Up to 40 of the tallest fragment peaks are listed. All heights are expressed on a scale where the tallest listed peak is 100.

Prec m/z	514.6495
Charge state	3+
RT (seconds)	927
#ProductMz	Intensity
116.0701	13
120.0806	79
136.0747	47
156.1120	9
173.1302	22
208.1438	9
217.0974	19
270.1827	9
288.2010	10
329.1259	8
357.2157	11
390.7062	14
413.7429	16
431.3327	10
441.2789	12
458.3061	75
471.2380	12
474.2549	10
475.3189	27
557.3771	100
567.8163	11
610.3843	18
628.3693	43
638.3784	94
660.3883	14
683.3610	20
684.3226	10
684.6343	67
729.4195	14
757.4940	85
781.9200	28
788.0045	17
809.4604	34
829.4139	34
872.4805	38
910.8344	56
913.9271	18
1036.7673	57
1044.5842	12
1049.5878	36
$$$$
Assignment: (tmtpro)-LGYFSLVGLLR (99%)
Modified residues: a TMTpro tag on the N-terminus
Mass error: -2.3 ppm
Share of listed intensity explained: 49%
Cleavages seen: 7 of 10
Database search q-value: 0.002
Protein: Eukaryotic translation initiation factor 3 subunit L (EIF3L, Q9Y262)
Position in protein: 269-279
Species: Homo sapiens
Peptide ends: one end was not made by the enzyme
Interpreted peaks: 120.08 -> imm F, 136.07 -> imm Y, 270.18 -> internal LVG, 288.20 -> y2+, 441.28 -> y4-NH3+, 458.31 -> y4+, 475.32 -> b2+, 557.38 -> y5+, 610.38 -> a3+, 638.38 -> b3+, 757.49 -> y7+, 872.48 -> b5+

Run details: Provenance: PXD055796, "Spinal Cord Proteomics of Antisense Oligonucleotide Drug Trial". The sample was prepared from Homo sapiens. Digest: trypsin. Instrument and fragmentation method: Orbitrap Astral, HCD.